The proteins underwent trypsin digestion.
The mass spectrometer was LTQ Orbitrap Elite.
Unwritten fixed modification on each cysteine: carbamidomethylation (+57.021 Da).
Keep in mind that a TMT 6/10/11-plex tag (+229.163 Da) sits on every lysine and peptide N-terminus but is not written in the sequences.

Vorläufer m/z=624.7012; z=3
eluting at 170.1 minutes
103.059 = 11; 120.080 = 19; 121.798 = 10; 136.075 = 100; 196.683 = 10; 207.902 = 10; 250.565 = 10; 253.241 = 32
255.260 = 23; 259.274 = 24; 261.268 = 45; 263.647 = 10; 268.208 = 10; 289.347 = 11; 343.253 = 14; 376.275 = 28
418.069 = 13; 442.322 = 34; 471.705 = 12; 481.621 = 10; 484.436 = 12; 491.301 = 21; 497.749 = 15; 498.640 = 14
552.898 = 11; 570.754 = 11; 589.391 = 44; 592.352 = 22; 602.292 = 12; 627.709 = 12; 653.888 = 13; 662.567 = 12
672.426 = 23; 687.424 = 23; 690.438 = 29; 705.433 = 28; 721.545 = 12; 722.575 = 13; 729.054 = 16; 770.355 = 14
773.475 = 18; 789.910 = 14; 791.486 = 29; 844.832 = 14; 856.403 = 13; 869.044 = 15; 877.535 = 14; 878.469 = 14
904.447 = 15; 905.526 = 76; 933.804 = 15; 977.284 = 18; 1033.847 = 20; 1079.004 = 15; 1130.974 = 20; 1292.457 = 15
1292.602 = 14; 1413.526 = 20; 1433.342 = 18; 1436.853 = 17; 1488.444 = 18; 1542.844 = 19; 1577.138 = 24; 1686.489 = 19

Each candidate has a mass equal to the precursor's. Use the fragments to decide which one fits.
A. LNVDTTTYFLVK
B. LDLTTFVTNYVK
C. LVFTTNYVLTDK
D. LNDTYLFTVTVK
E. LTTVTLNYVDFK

Which one? C, LVFTTNYVLTDK. b and y ions matched in the spectrum: 2 for A, 4 for B, 10 for C, 2 for D and 2 for E.

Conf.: near certain
Ion assignments: y1 = 376.275, y2 = 491.301, y3 = 592.352, y4 = 705.433, b1 = 343.253, b2 = 442.322, b3 = 589.391, b4 = 690.438, b5 = 791.486, b6 = 905.526, y4-H2O = 687.424, b4-H2O = 672.426, b5-H2O = 773.475, a6 = 877.535, imm. F = 120.080, imm. Y = 136.075